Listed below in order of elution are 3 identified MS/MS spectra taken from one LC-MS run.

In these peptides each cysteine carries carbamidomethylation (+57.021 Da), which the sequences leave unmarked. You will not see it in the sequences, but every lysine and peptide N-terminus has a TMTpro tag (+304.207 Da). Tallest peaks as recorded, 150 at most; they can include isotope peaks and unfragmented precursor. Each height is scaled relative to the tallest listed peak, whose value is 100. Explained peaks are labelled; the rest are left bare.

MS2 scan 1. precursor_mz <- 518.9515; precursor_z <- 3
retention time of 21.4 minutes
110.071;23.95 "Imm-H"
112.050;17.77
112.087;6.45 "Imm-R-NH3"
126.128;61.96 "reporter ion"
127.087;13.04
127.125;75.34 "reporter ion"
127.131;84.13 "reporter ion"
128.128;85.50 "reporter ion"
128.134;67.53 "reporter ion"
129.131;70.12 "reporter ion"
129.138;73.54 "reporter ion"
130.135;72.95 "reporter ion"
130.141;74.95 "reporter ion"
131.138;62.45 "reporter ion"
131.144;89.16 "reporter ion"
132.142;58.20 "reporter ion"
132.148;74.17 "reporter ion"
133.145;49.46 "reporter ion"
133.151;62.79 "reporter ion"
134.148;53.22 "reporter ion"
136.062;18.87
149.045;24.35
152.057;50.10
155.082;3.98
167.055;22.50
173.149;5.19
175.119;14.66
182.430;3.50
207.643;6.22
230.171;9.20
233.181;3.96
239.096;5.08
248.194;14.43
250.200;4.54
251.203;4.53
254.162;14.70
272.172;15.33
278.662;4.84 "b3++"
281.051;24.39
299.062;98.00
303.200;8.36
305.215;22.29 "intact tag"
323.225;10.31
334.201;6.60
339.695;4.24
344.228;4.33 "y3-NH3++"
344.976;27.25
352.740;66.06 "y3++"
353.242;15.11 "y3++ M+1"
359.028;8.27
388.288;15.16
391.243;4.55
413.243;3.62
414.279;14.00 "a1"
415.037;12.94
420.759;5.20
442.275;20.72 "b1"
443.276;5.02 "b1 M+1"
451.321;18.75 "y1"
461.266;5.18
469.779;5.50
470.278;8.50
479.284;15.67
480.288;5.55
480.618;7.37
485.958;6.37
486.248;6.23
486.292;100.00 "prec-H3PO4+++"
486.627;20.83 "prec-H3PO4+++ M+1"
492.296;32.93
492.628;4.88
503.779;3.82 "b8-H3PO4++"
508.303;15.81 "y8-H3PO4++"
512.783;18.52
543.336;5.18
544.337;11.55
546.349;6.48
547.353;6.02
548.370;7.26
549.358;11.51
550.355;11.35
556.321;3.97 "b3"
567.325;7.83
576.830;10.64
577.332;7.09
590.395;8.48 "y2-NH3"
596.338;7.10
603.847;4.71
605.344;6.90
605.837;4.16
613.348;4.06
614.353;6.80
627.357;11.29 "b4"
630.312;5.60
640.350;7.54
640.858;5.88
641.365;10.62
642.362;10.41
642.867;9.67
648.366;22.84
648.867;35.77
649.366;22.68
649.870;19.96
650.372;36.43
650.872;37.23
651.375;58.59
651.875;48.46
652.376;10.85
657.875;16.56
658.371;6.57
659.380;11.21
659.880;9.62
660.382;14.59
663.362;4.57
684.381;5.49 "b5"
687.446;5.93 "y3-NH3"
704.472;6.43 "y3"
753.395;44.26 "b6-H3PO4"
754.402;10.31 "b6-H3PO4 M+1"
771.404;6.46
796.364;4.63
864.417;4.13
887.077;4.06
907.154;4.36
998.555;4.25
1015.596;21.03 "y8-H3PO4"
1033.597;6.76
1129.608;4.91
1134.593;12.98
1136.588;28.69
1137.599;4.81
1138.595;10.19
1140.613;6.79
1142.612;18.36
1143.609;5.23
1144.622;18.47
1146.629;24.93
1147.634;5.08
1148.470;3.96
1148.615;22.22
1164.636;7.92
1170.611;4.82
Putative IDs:
1) HGGAGS(+79.97)PRK	99%
Calculated mass: 1553.8325 Da | Precursor mass error: +0.1 ppm

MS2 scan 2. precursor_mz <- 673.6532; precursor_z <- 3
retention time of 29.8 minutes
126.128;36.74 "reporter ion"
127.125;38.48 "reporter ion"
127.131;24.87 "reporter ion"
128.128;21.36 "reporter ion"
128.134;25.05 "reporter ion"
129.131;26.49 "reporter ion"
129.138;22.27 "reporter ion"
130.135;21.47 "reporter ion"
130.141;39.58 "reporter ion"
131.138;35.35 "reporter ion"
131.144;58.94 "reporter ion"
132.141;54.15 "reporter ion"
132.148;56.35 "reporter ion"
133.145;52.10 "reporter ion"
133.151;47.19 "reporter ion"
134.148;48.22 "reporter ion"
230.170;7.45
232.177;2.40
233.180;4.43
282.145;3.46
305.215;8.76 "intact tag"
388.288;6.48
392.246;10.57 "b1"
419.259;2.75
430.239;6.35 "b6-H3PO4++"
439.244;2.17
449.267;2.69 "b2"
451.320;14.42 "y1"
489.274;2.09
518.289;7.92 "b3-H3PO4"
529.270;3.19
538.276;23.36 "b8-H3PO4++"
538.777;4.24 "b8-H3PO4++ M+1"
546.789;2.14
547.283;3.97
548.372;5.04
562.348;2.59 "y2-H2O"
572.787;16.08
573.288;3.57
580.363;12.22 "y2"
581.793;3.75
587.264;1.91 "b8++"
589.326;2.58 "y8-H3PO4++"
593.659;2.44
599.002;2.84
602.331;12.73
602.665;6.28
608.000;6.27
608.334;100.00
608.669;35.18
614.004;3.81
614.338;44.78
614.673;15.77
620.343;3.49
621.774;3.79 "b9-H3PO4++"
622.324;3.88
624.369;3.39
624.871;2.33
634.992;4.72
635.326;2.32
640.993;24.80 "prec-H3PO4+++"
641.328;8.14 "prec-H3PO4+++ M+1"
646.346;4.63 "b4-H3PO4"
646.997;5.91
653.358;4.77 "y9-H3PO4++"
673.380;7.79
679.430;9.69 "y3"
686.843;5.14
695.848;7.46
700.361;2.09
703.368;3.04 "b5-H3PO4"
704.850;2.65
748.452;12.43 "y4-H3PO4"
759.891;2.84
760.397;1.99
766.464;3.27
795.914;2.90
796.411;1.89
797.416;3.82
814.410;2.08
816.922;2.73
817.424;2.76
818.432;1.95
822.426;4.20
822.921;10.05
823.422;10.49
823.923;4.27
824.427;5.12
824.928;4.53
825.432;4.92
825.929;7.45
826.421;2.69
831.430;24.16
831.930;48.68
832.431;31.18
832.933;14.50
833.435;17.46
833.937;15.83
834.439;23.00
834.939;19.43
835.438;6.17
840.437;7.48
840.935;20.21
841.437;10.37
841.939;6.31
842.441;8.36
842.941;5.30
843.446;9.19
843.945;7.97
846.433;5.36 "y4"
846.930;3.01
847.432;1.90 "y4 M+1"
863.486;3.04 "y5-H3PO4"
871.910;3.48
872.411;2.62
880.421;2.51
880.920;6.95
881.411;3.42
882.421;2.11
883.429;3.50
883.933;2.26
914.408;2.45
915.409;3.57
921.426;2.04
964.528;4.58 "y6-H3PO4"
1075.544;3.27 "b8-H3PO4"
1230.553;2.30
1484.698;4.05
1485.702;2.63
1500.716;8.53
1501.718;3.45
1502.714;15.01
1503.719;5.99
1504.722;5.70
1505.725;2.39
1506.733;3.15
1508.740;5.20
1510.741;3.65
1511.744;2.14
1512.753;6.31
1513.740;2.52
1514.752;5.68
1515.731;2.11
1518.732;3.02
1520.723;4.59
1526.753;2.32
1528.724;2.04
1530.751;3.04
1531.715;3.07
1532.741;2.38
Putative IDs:
1) SGS(+79.97)QGRTDS(+79.97)VEK	99%
Calculated mass: 2017.9368 Da | Precursor mass error: +0.5 ppm

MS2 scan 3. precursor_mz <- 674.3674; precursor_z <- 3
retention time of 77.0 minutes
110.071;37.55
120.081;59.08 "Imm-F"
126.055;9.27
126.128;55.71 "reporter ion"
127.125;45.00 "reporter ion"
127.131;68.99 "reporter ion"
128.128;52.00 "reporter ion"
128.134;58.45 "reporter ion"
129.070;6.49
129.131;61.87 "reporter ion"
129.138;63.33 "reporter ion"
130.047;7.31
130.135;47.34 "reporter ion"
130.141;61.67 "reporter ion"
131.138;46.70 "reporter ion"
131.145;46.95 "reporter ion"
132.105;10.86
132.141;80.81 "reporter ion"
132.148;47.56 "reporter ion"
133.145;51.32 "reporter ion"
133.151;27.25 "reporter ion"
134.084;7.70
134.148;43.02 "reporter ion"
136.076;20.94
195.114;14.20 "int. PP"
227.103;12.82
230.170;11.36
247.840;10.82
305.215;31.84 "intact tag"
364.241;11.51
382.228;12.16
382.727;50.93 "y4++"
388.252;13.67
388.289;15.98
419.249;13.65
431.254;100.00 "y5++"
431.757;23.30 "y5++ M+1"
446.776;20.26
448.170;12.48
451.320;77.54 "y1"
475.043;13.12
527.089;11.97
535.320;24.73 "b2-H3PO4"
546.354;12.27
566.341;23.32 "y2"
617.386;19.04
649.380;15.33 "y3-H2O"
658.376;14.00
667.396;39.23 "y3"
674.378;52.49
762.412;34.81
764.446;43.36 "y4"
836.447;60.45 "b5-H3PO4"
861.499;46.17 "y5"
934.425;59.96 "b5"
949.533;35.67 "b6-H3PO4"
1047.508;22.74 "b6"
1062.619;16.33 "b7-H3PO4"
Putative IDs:
1) T(+79.97)FVSDLLPPTDK	85%
2) TFVS(+79.97)DLLPPTDK	15%
Positional isomers that this scan does not fully resolve.
Calculated mass: 2020.0779 Da | Precursor mass error: +1.2 ppm

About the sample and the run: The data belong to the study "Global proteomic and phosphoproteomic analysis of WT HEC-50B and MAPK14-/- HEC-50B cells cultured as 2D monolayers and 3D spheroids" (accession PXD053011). Origin (species): Homo sapiens. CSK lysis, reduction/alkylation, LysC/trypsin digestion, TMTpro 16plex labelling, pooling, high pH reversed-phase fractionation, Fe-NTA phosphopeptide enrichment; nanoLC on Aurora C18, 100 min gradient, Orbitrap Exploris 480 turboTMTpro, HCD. The sample: strain: HEC-50B; material: cells; time: 12 days culture; extract: phosphopeptides (Fe-NTA enrichment); mixed conditions: wild type and MAPK14 knockout, 2D monolayer and 3D spheroid; fraction: 4. The proteins were cleaved with trypsin. For these measurements the instrument was Orbitrap Exploris 480 and fragmentation was done by HCD.